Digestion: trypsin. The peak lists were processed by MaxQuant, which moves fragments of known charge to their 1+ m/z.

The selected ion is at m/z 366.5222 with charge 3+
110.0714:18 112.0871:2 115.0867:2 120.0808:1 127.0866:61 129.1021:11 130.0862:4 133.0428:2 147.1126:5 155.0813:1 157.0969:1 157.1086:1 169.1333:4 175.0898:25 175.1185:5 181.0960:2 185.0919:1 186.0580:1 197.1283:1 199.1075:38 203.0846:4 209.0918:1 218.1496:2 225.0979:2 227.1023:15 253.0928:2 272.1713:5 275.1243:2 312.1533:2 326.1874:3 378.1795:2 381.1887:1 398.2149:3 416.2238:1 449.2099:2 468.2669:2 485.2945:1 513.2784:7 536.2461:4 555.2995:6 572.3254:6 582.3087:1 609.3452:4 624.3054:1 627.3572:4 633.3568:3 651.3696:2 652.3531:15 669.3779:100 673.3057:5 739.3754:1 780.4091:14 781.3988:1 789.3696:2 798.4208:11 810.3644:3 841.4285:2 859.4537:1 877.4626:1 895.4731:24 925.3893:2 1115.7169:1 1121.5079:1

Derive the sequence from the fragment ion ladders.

The neutral mass is 1096.545 Da for the 3+ precursor at m/z 366.5222.

y series, reading in from the C-terminus, initial value water plus a proton (19.018):
y1 175.1185: +156.1007 = R
y2 272.1713: +97.0528 = P
y4 485.2945: +213.1232 = a gap that could be G + R, or N + V
y5 572.3254: +87.0309 = S
y6 669.3779: +97.0525 = P
y7 798.4208: +129.0429 = E
y8 895.4731: +97.0523 = P
Last y -> MH+ (whole peptide): 202.08 = a gap that could be A + M, or D + S, or T + T

Result: [gap 202.08]PEPS[gap 213.1232]PR, incomplete where a mass is shown.

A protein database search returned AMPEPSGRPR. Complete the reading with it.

- AM: calculated 202.078, observed 202.08
- GR: calculated 213.123, observed 213.1232
Its calculated mass is 1096.545 Da, and the precursor gives 1096.545.

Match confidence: 0.99
Interpreted peaks: 175.12 is y1 | 272.17 is y2 | 485.29 is y4 | 572.33 is y5 | 669.38 is y6 | 798.42 is y7 | 895.47 is y8 | 203.08 is b2 | 157.11 is y1-H2O | 468.27 is y4-NH3 | 555.30 is y5-NH3 | 651.37 is y6-H2O | 652.35 is y6-NH3 | 326.19 is y6-H2O(2+) | 780.41 is y7-H2O | 781.40 is y7-NH3 | 877.46 is y8-H2O | 175.09 is a2 | 157.10 is internal PS-CO | 185.09 is internal PS | 199.11 is internal PE-CO | 209.09 is internal PE-H2O | 227.10 is internal PE | 398.21 is internal PSGR | 624.31 is internal PEPSGR | 112.09 is Imm-R-NH3